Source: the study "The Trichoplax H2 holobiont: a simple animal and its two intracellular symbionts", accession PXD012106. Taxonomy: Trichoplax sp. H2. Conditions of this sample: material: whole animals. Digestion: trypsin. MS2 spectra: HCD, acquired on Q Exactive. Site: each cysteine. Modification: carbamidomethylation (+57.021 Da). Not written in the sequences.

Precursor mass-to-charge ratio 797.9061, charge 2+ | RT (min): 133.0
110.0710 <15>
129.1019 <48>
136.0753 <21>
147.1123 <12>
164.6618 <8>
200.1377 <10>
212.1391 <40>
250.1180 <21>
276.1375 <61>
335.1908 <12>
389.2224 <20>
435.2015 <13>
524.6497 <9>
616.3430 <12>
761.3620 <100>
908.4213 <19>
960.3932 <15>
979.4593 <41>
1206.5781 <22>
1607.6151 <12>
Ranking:
1. M[+15.9949]KLNIAFPATGCQK [99%]
PTMs: oxidation on M1 | Chemical formula: C69H115N19O20S2 | Monoisotopic mass: 1593.8007 Da | Precursor mass error: -1.9 ppm | Cleavages seen: 7 of 13 | Residues the ladder does not order: M1-K2, N4-I5, P8-G11, C12-Q13
Peak labels: 147.1123: y1+ | 435.2015: y3+ | 761.3620: y7+ | 908.4213: y8+ | 979.4593: y9+ | 1206.5781: y11+ | 276.1375: b2+ | 389.2224: b3+ | 616.3430: b5+ | 129.1019: y1-H2O+ | 212.1391: b2-CH4SO+